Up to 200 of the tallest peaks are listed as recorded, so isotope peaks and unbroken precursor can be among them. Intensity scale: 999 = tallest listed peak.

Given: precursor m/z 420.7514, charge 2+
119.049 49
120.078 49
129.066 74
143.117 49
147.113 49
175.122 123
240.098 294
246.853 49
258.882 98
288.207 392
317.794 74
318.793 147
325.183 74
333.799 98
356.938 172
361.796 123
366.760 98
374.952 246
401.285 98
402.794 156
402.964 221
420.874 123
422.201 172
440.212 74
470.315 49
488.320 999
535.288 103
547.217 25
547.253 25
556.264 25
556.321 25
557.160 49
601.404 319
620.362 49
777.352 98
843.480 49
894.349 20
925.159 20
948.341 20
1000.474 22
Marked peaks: 175.122 y1 | 288.207 y2 | 401.285 y3 | 488.320 y4 | 601.404 y5 | 240.098 b2 | 440.212 b4 | 470.315 y4-H2O | 535.288 b5-H2O | 325.183 a3
Peptide matches:
* [Gln->pyro-Glu]-QQISLLR (0.99)
PTMs: cyclisation to pyroglutamate on the N-terminus; Formula: C37H65N11O11; Calculated mass: 839.4865 Da; Mass error: +2.1 ppm; Bonds covered: 5 of 6; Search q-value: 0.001; Order not fixed by the main ion series: Q1-Q2

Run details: Sampled organism(s): Actinidia chinensis. Experimental condition: material: extracellular vesicles from pollen; treatment: germinated pollen; medium: germination medium (10% sucrose, boric acid, calcium nitrate). Protein cleavage by trypsin. The instrument in this experiment was TripleTOF 6600.